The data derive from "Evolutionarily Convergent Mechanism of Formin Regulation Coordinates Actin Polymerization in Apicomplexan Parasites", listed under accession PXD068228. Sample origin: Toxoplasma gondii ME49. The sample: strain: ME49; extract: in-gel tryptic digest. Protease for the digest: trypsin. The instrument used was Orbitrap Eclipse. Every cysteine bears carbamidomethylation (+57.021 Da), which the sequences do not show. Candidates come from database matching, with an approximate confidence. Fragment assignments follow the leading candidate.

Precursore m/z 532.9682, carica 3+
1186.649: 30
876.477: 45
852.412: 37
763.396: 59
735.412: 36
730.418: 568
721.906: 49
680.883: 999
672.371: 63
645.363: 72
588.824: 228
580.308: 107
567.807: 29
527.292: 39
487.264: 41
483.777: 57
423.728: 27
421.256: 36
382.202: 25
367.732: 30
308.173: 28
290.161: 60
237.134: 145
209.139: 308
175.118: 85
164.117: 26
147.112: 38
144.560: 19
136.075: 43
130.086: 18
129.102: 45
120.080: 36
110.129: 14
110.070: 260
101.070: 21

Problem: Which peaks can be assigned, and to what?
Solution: 175.118 y1 +R | 487.264 y4 +PTN | 588.824 y9 2+ | 645.363 y10 2+ +L | 680.883 y11 2+ +A | 730.418 y12 2+ +V | 237.134 b2 +HV | 308.173 b3 +A | 421.256 b4 +L | 763.396 y6-NH3 | 382.202 y6-NH3 2+ | 876.477 y7-NH3 | 580.308 y9-NH3 2+ | 672.371 y11-NH3 2+ | 721.906 y12-NH3 2+ | 290.161 b3-H2O | 209.139 a2 | 527.292 precursor-NH3 3+ | 110.070 imm. H

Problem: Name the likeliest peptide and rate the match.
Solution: HVALPWLHRPTNR
Posterior probability: 99%